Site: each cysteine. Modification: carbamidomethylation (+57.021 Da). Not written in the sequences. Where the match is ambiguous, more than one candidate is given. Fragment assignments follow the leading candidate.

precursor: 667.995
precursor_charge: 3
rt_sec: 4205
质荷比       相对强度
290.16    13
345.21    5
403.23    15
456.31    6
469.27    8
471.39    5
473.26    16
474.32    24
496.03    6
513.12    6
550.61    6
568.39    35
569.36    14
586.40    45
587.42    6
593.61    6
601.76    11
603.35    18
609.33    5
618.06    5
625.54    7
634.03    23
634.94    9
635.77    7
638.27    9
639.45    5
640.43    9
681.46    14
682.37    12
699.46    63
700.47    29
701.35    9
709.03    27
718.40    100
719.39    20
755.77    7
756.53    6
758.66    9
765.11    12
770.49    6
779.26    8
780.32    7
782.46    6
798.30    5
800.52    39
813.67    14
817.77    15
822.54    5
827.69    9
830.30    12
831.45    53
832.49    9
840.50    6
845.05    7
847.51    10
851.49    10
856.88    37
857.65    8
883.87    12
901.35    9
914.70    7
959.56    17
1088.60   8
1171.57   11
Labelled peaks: y2 +DR at 290.16 | y3 +I at 403.23 | y4 +A at 474.32 | y5 +E at 603.35 | y6 +D at 718.40 | y7 +I at 831.45 | y8 +Q at 959.56 | y9 +E at 1088.60 | y10++ +N at 601.76 | y12++ +IT at 709.03 | y13++ +V at 758.66 | y14++ +Q at 822.54 | b6 at 699.46 | b10 at 1171.57 | b13++ +IDE at 765.11 | b15++ +AI at 856.88 | y4-H2O at 456.31 | y8-H2O++ at 471.39 | b4-H2O at 469.27 | b5-H2O at 568.39 | b6-H2O at 681.46 | b7-H2O at 782.46 | b11-H2O++ at 634.03 | b10++ or b5 at 586.40 | b14++ or b7 at 800.52 | b5-H2O isotope at 569.36 | y6 isotope at 719.39 | y7 isotope at 832.49
Top hit: EQTQVITNEQIDEAIDR
Assignment confidence: 99%
Alternative assignments: nothing close
Modified residues: none; Calculated mass: 2000.9651 Da; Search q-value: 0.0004; Protein match: ATP-dependent zinc metalloprotease FtsH (ftsH, Q601M7); Precursor neutral mass: 2000.963 Da

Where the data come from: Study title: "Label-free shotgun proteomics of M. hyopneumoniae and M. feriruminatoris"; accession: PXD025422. The study's record names Mesomycoplasma hyopneumoniae 232 and Mycoplasma feriruminatoris. Experimental condition: strain: 232; material: cells; medium: Hayflick medium without glucose with 0.5% sodium pyruvate; time: 48 h growth. The digesting enzyme was trypsin. For these measurements the instrument was LTQ Orbitrap Velos and fragmentation was done by CID. MS2 resolution: low (0.5 m/z tolerance).